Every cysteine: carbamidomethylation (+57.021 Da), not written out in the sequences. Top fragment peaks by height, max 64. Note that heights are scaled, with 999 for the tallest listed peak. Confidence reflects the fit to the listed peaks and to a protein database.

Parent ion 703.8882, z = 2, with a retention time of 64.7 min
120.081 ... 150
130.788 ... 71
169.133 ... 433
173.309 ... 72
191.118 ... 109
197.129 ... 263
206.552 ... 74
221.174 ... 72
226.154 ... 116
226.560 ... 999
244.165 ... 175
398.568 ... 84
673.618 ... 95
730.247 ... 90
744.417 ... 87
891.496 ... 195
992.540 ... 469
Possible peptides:
#1 FAPVTFTAQVTPK (confidence 0.90)
Chemical formula: C67H103N15O18
Theoretical neutral mass: 1405.7606 Da
Share of listed intensity explained: 37%
Cleavages seen: 4 of 12
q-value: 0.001
Neutral mass: 1405.762 Da
Specificity: one end was not made by the enzyme
Residues whose order the peaks leave open: F1-V4, T7-T11, P12-K13
Assignments:
ion	m/z
y2+	244.165
y7+	744.417
y8+	891.496
y9+	992.540
y2-H2O+	226.154
a2+	191.118
immonium F	120.081

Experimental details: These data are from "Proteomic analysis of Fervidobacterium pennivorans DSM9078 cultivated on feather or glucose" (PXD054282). Derived from Fervidobacterium pennivorans DSM 9078. Sample conditions: strain: DSM 9078; genome: CP003260. enzyme=trypsin. MS/MS acquired on Orbitrap Exploris 480.